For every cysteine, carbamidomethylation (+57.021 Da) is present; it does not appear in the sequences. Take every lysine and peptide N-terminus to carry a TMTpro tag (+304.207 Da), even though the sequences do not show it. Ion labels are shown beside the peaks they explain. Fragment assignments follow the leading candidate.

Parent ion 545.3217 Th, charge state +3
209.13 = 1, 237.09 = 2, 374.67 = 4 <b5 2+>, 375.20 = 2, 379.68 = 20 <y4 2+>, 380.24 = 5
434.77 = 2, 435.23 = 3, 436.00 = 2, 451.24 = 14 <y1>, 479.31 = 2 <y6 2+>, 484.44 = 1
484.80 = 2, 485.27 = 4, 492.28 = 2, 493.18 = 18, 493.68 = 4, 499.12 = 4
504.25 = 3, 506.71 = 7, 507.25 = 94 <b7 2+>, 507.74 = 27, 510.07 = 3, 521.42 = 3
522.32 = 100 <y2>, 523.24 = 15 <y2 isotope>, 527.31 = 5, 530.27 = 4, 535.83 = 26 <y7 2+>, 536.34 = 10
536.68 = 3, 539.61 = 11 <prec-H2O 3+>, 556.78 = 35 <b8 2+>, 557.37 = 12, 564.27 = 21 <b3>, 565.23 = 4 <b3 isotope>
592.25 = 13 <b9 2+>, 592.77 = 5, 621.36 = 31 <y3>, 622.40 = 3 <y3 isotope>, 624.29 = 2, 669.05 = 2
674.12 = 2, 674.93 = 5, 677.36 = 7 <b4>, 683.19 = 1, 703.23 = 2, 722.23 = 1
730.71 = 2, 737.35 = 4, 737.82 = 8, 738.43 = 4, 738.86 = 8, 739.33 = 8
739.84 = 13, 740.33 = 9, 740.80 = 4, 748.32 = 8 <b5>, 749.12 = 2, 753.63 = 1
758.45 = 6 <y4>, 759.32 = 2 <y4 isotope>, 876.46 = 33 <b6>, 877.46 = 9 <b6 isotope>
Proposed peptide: SGDLAQHVAK
Confidence in the match: 99%
Modifications: only the fixed ones; Calculated monoisotopic mass: 1632.9444 Da; Explained intensity: 69%; Bonds covered: 7 of 9; Observed mass: 1632.943 Da

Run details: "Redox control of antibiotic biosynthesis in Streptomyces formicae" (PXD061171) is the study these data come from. Organism of origin: Streptomyces formicae. Recorded for this sample: material: whole-cell biomass; medium: SFM agar; time: 5 days growth. Digest: trypsin. Instrument: Orbitrap Eclipse (fragmentation by CID). The fragment scans are low resolution (about ±0.5 m/z).